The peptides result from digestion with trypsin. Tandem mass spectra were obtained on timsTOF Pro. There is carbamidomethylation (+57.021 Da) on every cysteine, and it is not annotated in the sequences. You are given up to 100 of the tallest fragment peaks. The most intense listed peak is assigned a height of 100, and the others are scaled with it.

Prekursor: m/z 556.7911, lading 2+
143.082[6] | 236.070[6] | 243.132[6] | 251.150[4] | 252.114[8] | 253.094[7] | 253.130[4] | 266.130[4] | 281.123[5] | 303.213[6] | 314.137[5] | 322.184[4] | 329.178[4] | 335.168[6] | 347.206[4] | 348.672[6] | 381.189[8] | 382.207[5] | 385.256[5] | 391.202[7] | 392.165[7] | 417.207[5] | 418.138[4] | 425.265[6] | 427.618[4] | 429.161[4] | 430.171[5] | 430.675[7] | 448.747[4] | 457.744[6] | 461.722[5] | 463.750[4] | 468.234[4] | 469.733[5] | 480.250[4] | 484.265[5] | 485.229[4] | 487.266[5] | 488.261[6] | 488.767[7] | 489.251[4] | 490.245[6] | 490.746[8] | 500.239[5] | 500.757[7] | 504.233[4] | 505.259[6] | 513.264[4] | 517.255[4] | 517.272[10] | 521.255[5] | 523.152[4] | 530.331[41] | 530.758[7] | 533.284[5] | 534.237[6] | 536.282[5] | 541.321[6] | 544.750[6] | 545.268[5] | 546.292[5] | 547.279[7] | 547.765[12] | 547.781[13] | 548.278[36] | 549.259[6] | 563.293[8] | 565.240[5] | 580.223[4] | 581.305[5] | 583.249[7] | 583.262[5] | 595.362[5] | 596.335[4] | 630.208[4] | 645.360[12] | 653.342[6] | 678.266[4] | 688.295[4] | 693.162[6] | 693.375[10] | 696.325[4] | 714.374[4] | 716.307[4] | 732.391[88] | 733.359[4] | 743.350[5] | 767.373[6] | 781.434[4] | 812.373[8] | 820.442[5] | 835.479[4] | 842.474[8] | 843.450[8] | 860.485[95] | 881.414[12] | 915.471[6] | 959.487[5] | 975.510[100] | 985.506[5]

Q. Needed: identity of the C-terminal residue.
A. Arginine, written R.

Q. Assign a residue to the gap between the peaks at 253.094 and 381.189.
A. Measured gap 128.095 versus residue mass 128.095: a match to lysine (K).

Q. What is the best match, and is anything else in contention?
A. HDKSDLLER
Certainty: 0.99

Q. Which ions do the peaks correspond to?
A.
y8+: 975.510
y7+: 860.485
y6+: 732.391
y4+: 530.331
prec-NH3++: 548.278
prec-H2O++: 547.781
y5+: 645.360
y7-NH3+: 843.450
y7-H2O+: 842.474
b3+: 381.189
b5+: 583.249
y8++ isotope: 488.767
b2+: 253.094
y8++: 488.261
b6++: 348.672
b5-H2O+: 565.240
b8++: 469.733
y6-H2O+: 714.374
b6+: 696.325

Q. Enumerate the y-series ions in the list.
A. y4, y5, y6, y7 and y8.

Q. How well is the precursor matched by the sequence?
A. The error is +4.9 ppm relative to the theoretical m/z of 556.7884.

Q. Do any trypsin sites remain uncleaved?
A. Yes; the enzyme missed 1, after K3.